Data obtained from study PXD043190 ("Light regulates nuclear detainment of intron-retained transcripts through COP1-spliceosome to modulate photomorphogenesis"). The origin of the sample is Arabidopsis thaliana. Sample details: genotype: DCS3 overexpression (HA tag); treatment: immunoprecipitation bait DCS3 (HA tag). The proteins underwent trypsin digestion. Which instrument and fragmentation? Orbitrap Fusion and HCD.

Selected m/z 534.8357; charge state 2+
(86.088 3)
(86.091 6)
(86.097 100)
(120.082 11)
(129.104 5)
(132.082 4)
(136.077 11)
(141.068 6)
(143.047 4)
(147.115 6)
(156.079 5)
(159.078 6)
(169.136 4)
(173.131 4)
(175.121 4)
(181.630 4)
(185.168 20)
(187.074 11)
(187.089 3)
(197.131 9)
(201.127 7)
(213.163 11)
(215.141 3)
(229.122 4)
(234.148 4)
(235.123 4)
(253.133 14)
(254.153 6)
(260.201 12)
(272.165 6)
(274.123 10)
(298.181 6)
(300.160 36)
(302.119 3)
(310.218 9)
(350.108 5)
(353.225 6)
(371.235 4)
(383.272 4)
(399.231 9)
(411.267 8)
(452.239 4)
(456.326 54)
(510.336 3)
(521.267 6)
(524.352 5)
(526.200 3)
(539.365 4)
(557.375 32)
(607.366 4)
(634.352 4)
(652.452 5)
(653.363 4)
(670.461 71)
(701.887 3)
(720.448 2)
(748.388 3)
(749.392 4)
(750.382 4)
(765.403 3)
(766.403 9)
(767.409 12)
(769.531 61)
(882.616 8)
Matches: {"ADIVITPVIK": "99%"}
Modifications: none
Precursor error: -2.1 ppm
Intensity explained: 73%
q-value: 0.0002
From protein: Metallo-hydrolase/oxidoreductase superfamily protein (T3M22.5, Q9C535)
Organism: Arabidopsis thaliana
Neutral mass: 1067.657 Da
Annotation:
* 86.097 = imm L/I
* 129.104 = y1-H2O+
* 147.115 = y1+
* 159.078 = a2+
* 169.136 = int PV-CO
* 185.168 = int IV-CO
* 187.074 = b2+
* 197.131 = int PV
* 201.127 = int DI-CO
* 213.163 = int IV
* 215.141 = int IT
* 229.122 = int DI
* 260.201 = y2+
* 272.165 = a3+
* 298.181 = int TPV
* 300.160 = b3+
* 310.218 = int PVI
* 371.235 = a4+
* 399.231 = b4+
* 411.267 = int VITP
* 456.326 = y4+
* 539.365 = y5-H2O+
* 557.375 = y5+
* 652.452 = y6-H2O+
* 670.461 = y6+
* 769.531 = y7+
* 882.616 = y8+